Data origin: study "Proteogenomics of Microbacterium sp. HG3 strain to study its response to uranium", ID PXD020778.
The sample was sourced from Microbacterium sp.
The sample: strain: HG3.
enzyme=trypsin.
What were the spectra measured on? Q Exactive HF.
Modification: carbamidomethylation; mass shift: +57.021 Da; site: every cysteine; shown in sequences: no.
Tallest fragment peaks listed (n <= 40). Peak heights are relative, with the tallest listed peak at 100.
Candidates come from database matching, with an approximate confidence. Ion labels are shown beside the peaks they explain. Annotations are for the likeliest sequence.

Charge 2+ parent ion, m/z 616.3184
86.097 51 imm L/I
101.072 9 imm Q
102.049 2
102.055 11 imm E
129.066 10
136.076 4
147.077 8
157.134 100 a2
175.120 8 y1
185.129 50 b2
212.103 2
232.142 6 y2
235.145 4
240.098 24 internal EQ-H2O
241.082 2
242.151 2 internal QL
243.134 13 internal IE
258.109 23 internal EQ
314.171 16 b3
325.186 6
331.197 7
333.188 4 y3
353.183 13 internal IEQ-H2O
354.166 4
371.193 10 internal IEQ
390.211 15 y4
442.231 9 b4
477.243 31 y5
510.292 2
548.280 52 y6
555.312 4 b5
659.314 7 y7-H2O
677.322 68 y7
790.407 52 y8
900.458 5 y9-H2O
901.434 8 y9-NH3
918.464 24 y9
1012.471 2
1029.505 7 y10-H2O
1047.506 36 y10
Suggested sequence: AIEQLEASGTGR 99%
PTMs: none
Formula: C50H86N16O20
Monoisotopic mass: 1230.6204 Da
Matched intensity: 92%
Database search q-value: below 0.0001
Measured neutral mass: 1230.622 Da
Order taken from the database: A1-I2